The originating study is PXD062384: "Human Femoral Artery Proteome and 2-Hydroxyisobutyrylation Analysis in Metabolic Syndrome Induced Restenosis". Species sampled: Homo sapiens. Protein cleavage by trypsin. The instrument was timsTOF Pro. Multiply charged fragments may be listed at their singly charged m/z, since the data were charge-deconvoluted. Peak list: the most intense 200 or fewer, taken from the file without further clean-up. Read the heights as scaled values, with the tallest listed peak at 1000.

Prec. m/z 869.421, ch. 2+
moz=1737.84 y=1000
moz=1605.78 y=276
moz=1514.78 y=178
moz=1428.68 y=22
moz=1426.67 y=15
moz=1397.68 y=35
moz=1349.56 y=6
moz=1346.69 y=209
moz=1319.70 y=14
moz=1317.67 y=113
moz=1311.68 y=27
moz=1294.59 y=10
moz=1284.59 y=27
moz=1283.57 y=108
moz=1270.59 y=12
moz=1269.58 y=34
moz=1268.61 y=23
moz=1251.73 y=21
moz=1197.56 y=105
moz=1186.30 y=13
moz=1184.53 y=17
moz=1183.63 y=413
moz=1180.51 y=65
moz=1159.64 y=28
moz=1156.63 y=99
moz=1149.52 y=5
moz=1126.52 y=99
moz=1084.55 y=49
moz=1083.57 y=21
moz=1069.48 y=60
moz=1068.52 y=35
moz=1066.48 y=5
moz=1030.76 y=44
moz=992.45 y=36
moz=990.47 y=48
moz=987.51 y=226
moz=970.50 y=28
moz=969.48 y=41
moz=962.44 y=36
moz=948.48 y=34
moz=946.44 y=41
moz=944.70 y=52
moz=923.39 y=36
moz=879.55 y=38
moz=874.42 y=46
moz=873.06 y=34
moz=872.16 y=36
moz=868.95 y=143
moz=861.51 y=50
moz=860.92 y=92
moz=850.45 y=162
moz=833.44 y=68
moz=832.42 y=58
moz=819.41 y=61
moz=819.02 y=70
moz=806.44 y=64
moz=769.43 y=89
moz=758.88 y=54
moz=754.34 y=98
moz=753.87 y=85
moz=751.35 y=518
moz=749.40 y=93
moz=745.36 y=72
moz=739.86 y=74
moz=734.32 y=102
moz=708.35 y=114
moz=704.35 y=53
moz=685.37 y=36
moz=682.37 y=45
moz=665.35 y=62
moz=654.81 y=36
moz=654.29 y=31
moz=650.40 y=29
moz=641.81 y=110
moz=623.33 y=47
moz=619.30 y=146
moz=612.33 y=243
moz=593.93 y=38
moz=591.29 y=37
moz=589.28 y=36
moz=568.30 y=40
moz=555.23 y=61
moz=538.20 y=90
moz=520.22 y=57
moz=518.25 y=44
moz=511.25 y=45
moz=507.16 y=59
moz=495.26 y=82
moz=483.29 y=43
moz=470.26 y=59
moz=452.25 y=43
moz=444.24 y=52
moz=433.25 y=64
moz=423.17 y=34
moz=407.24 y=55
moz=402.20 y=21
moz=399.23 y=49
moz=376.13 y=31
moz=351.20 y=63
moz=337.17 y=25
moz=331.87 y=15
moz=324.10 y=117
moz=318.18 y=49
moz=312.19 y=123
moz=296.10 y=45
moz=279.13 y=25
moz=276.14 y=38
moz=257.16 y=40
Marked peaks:
  312.19 b3
  399.23 b4
  452.25 b5-18
  470.26 b5
  538.20 y4-17
  555.23 y4
  612.33 b7
  619.30 internal PVYC(cam)V
  654.29 y5
  734.32 y6-17
  749.40 b8
  751.35 y6
  753.87 b14^2
  832.42 b9-18
  850.45 b9
  860.92 prec-17^2
  969.48 b10-18
  987.51 b10
  1084.55 b11
  1126.52 y9
  1180.51 y10-17
  1183.63 b12
  1197.56 y10
  1268.61 y11
  1346.69 b13
  1426.67 y13
  1605.78 b15
  1737.84 prec
Best hit: TPLSAAAHTHPVYC(cam)VN
Probability: 99%
Chemical formula: C76H116N22O23S
Monoisotopic mass: 1736.8304 Da
Share of listed intensity explained: 53%
Cleavages seen: 13 of 15
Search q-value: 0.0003
Neutral mass: 1736.827 Da
Specificity: one end was not made by the enzyme